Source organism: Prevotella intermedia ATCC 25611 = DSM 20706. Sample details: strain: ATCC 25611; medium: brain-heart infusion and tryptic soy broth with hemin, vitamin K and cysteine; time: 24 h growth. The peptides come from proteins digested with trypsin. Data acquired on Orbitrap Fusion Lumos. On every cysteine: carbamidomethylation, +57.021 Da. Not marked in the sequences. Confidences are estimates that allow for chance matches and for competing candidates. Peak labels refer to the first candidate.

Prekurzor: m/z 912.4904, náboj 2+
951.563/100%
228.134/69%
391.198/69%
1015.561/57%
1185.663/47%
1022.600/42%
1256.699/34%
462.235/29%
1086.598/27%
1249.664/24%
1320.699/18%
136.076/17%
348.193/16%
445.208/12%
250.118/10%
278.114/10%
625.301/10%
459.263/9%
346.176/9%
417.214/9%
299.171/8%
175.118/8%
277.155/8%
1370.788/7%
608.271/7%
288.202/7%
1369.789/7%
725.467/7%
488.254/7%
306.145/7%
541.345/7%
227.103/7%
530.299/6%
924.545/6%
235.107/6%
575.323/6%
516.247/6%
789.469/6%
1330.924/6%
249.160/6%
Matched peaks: [(175.12, "y1"), (288.20, "y2"), (789.47, "y7"), (1015.56, "y9"), (1086.60, "y10"), (1249.66, "y11"), (1320.70, "y12"), (228.13, "b2"), (391.20, "b3"), (575.32, "b5"), (541.35, "y5-CH4SO"), (725.47, "y7-CH4SO"), (951.56, "y9-CH4SO"), (1022.60, "y10-CH4SO"), (1185.66, "y11-CH4SO"), (1256.70, "y12-CH4SO"), (1369.79, "y13-CH4SO"), (227.10, "int. PE"), (235.11, "int. AY"), (249.16, "int. YL-CO"), (250.12, "int. NY-CO"), (277.16, "int. YL"), (278.11, "int. NY"), (306.15, "int. AYA"), (348.19, "int. YLA"), (462.24, "int. NYLA"), (136.08, "imm(Y)"), (1370.79, "y13-CH4SO iso1")]
Best match: INYLAYAPEIAAVM(ox)LR
Confidence: 0.99
Not ruled out: none close
PTMs: oxidation on M14; Formula: C84H134N20O23S; Monoisotopic mass: 1822.9651 Da; Matched intensity: 87%; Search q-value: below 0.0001; Precursor neutral mass: 1822.966 Da